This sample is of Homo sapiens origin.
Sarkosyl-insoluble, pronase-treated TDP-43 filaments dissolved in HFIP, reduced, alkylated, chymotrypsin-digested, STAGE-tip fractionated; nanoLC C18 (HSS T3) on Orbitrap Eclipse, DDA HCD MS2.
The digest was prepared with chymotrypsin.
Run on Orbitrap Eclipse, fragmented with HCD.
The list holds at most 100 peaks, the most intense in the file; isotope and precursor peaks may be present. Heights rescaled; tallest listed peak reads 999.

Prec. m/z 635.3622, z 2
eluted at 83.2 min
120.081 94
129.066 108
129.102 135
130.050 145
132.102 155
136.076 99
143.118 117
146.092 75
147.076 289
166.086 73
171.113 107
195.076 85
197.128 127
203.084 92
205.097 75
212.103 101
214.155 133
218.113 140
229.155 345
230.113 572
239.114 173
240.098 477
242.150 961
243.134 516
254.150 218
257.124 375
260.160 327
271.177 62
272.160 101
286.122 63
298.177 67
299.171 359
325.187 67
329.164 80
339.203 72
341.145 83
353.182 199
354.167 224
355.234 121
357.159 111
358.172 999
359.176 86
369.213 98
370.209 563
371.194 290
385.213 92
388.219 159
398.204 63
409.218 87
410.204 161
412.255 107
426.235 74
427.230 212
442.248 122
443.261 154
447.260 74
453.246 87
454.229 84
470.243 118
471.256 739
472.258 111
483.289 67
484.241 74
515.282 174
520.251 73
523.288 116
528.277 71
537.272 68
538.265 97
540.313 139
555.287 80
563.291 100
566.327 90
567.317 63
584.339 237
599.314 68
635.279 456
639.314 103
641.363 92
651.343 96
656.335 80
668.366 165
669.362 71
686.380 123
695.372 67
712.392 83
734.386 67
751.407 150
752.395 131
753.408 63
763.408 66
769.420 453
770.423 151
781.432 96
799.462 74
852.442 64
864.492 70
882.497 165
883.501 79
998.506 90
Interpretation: TQQIIQGIQQL (almost certain)
Modifications: none
Molecular formula: C55H96N16O18
Error: +0.8 ppm
Backbone bonds with an ion: 9 of 10
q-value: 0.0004
Protein: Polyribonucleotide nucleotidyltransferase 1, mitochondrial (PNPT1, Q8TCS8)
Protein positions: 252-262
Residues the ladder does not order: T1-Q2
Fragment annotation: 358.172 (b3), 242.150 (y2-H2O), 471.256 (b4), 230.113 (b2), 370.209 (y3-H2O), 243.134 (y2-NH3), 769.420 (b7), 299.171 (int IQG), 260.160 (y2), 371.194 (y3-NH3), 584.339 (b5), 427.230 (int QGIQ), 882.497 (b8), 388.219 (y3), 132.102 (y1), 443.261 (a4), 770.423 (b7 iso1), 751.407 (b7-H2O), 752.395 (b7-NH3), 686.380 (y6), 355.234 (int QII), 472.258 (b4 iso1), 412.255 (int IIQG), 212.103 (b2-H2O), 566.327 (b5-H2O), 453.246 (b4-H2O), 359.176 (b3 iso1), 454.229 (b4-NH3), 341.145 (b3-NH3), 712.392 (b6), 883.501 (b8 iso1), 799.462 (y7), 864.492 (b8-H2O), 695.372 (b6-NH3), 483.289 (y4-H2O), 567.317 (b5-NH3)